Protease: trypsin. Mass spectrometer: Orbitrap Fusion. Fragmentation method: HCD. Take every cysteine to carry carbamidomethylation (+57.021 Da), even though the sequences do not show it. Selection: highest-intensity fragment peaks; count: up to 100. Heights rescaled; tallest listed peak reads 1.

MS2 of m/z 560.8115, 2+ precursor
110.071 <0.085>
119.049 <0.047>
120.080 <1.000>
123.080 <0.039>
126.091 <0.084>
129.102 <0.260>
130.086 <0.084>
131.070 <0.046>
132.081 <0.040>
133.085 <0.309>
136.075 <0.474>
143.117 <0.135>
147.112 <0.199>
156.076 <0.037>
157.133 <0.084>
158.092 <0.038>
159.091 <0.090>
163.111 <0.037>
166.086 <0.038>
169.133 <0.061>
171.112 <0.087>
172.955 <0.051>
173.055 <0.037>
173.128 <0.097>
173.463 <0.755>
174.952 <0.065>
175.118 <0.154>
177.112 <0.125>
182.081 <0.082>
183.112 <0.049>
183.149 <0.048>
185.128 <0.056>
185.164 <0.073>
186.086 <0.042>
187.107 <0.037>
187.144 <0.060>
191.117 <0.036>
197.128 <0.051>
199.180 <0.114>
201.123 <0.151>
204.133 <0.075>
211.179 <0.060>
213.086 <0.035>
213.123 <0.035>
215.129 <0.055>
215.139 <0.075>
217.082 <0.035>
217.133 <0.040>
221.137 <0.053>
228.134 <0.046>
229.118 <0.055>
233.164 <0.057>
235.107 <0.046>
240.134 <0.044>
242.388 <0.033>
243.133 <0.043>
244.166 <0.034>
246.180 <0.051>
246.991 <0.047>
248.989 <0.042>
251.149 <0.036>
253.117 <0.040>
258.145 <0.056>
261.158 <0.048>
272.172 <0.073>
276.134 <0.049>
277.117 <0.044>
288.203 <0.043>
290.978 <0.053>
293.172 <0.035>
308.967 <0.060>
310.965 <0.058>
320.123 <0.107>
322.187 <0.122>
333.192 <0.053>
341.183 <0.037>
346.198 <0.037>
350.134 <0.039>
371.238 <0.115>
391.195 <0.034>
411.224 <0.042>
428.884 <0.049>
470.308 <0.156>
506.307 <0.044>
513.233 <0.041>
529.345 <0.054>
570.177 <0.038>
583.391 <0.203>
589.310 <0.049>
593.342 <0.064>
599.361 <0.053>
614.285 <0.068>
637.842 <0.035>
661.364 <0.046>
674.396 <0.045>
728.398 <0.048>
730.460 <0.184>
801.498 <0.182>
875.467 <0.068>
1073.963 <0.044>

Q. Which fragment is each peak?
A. 120.08 immonium F; 158.09 y1-NH3+; 173.06 b2+; 175.12 y1+; 272.17 y2+; 276.13 GFA internal; 320.12 b3+; 371.24 y3+; 470.31 y4+; 583.39 y5+; 730.46 y6+; 801.50 y7+

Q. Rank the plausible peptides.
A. DGFAFLVVPR
Confidence in the match: very high, 99%

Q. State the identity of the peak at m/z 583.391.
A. m/z: 583.391 | Ion: y5+ | Description: the last 5 residues (LVVPR), charge 1+